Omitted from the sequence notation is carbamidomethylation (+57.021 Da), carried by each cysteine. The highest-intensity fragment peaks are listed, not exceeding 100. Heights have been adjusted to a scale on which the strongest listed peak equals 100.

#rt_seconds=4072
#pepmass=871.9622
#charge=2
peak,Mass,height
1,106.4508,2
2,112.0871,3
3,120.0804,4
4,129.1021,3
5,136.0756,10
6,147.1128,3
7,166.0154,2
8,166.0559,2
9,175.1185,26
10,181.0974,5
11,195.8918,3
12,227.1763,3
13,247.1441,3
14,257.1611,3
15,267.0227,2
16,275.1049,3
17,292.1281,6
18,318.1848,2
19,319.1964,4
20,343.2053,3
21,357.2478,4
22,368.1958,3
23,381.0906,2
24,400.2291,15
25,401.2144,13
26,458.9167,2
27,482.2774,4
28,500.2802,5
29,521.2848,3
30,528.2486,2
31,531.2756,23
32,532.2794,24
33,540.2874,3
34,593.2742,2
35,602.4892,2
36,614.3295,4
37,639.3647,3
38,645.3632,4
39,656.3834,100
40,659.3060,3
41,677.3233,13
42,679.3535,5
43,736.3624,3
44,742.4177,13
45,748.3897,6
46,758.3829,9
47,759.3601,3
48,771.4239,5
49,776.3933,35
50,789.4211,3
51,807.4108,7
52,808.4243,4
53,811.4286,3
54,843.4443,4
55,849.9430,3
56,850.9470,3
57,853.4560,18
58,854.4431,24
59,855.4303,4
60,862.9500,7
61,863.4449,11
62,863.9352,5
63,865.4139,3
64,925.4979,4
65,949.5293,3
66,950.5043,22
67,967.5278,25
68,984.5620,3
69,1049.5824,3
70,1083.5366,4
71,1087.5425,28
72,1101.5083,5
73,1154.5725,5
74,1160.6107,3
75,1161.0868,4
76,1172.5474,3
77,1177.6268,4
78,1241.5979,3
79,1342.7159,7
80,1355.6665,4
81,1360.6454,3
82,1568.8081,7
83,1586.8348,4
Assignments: 112.09 is imm. R-17, 129.10 is a2, 136.08 is imm. Y, 175.12 is y1, 292.13 is int(YQ), 368.20 is b5-18, 401.21 is y3, 540.29 is y4-17, 639.36 is y5-17, 656.38 is y5, 659.31 is b7-18, 677.32 is b7, 679.35 is y11^2, 758.38 is b8-18, 759.36 is b8-17, 771.42 is y6, 776.39 is b8, 853.46 is y7-17, 855.43 is b9-18, 862.95 is precursor-18^2, 863.44 is precursor-17^2, 949.53 is y8-18, 950.50 is y8-17, 967.53 is y8, 1049.58 is y9-17, 1087.54 is b11, 1177.63 is y10-17, 1342.72 is b13, 1568.81 is b15, 1586.83 is y14
Rank 1: VGGATYQVPVDVRPER [99%]
Modified residues: none
Elemental formula: C76H123N23O24
Matched intensity: 59%
Cleavages seen: 8 of 15
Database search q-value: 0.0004
Order not fixed by the main ion series: V1-G2, G3-T5, Y6-Q7, P9-V10, V12-R13, P14-E15

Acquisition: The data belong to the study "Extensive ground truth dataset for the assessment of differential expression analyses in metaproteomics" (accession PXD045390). The digestion used trypsin. Acquired on Orbitrap Exploris 480 with HCD.